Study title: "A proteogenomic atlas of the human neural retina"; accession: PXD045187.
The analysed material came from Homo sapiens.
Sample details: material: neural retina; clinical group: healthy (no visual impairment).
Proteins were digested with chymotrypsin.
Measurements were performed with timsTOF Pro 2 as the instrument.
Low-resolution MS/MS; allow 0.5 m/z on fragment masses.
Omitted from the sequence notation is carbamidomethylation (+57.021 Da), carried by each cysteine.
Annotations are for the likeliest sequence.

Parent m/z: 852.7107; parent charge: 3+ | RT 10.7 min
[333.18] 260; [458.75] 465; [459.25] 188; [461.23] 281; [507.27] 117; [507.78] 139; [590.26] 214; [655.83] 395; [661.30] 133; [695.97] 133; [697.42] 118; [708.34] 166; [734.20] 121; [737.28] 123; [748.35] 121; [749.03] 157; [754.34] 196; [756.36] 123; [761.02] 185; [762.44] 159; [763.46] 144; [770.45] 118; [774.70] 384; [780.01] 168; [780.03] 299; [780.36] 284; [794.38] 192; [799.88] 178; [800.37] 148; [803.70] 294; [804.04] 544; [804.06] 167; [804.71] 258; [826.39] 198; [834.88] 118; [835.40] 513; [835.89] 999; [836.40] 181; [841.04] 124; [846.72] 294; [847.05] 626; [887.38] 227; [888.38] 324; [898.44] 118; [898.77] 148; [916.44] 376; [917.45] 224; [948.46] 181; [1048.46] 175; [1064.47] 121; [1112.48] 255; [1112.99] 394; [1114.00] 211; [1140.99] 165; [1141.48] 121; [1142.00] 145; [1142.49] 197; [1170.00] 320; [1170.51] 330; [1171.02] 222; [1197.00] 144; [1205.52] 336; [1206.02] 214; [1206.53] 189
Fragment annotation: parent-H2O+++ = 847.05 | b25+++ = 804.04 | b17++ = 835.40 | b9++ = 458.75 | b13++ = 655.83 | b22++ = 1112.99 | b9 = 916.44 | b25++ = 1205.52 | b24++ = 1170.00 | y5 = 461.23 | y4 = 333.18 | y9 = 887.38 | b9 13C = 917.45 | y6 = 590.26 | b17-H2O++ = 826.39 | b19++ = 948.46 | b16++ = 799.88 | b21++ = 1048.46 | b23++ = 1140.99 | y7 = 661.30 | b15++ = 756.36 | y22++ = 1064.47 | b9-H2O = 898.44 | b10++ = 507.27
Match: DGKETKAADPPAENSSAPEAEQGGAE
Match confidence: 99%
Next best: n/a
Mods: none
Elemental formula: C103H162N30O46
Error: -6.1 ppm
Matched intensity: 44%
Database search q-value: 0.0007
Source protein: Y-box-binding protein 1 (YBX1, P67809)
Position in protein: 299-324
Measured neutral mass: 2555.110 Da